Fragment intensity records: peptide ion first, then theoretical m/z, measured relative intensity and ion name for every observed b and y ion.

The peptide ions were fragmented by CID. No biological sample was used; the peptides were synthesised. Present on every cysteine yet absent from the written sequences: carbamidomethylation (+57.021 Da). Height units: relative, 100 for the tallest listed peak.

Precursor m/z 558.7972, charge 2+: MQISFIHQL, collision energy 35
857.488, 100 y(7)+
744.404, 65 y(6)+
260.160, 57 y(2)+
373.190, 26 b(3)+
493.250, 25 b(8)++
397.219, 23 y(3)+
510.303, 18 y(4)+
657.372, 15 y(5)+
720.375, 7 b(6)+
460.222, 6 b(4)+
607.291, 5 b(5)+
985.547, 5 y(8)+
429.248, 1 y(7)++

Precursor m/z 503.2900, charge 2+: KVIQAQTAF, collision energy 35
840.494, 100 b(8)+
420.751, 41 b(8)++
668.409, 37 b(6)+
166.086, 36 y(1)+
341.255, 23 b(3)+
540.350, 23 b(5)+
469.313, 22 b(4)+
338.171, 21 y(3)+
665.325, 20 y(6)+
769.457, 20 b(7)+
537.267, 18 y(5)+
466.230, 15 y(4)+
237.123, 10 y(2)+
385.232, 8 b(7)++
778.409, 5 y(7)+
228.171, 2 b(2)+

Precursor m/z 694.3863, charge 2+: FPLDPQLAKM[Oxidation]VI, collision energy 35
628.839, 100 b(11)++
915.533, 98 y(8)+
473.239, 96 b(4)+
506.301, 93 y(4)+
882.472, 30 b(8)+
1010.567, 28 b(9)+
620.852, 23 y(11)++
811.435, 22 b(7)+
579.305, 16 b(10)++
572.326, 15 y(10)++
577.338, 10 y(5)+
1030.560, 10 y(9)+
1143.644, 9 y(10)+
570.292, 8 b(5)+
378.206, 7 y(3)+
358.213, 6 b(3)+
245.128, 5 b(2)+
458.270, 5 y(8)++
1157.602, 4 b(10)+
698.351, 3 b(6)+
231.170, 2 y(2)+
409.744, 2 y(7)++
818.480, 2 y(7)+
1256.671, 2 b(11)+

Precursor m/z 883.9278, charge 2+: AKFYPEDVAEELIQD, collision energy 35
1505.752, 100 b(13)+
817.394, 85 y(7)+
1257.584, 48 y(11)+
950.462, 43 b(8)+
1392.668, 43 b(12)+
753.380, 38 b(13)++
510.271, 37 b(4)+
696.838, 29 b(12)++
1279.584, 27 b(11)+
1150.542, 25 b(10)+
1021.499, 22 b(9)+
736.366, 16 b(6)+
851.393, 15 b(7)+
746.357, 13 y(6)+
1420.648, 13 y(12)+
375.187, 9 y(3)+
617.314, 9 y(5)+
262.103, 8 y(2)+
488.271, 7 y(4)+
511.253, 7 b(9)++
640.296, 7 b(11)++
848.409, 6 y(14)++
916.462, 6 y(8)+
1567.716, 4 y(13)+
607.324, 3 b(5)+
1031.489, 3 y(9)+
1160.532, 3 y(10)+
347.208, 2 b(3)+
575.774, 2 b(10)++
426.200, 1 b(7)++